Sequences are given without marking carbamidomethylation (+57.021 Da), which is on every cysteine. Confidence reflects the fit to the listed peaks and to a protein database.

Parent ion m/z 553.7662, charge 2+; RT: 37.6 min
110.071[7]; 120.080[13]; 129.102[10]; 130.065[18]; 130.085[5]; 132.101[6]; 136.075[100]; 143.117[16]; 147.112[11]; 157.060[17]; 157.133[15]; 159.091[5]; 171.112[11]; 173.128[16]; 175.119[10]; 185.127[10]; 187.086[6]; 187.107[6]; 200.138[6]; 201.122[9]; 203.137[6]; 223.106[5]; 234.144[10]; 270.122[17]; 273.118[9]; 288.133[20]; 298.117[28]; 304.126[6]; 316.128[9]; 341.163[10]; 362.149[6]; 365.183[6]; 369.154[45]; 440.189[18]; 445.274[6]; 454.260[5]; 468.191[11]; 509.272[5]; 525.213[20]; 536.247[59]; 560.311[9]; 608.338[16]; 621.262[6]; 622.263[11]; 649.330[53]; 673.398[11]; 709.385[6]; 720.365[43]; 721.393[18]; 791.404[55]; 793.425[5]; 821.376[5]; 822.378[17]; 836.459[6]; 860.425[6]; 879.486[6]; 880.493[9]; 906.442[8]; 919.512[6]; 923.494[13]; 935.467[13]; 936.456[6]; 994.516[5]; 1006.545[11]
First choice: EWAALGNMSK (very strong, 99%)
Calculated monoisotopic mass: 1105.5226 Da
Mass error: -4.3 ppm
Cleavages seen: 7 of 9
Species: Homo sapiens
Order not shown by the fragments: E1-W2, G6-N7
What each peak is:
147.112,y1
234.144,y2
365.183,y3
536.247,y5
649.330,y6
720.365,y7
791.404,y8
316.128,b2
129.102,y1-H2O
130.085,y1-NH3
298.117,b2-H2O
369.154,b3-H2O
440.189,b4-H2O
288.133,a2
159.091,Imm-W

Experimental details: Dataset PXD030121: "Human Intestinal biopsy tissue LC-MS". The sample under study is from Homo sapiens. Sample details: material: colon biopsy tissue; clinical group: severe ulcerative colitis; treatment: none (no infliximab history). The digesting enzyme was trypsin. Spectra were recorded on Orbitrap Exploris 480 using HCD fragmentation.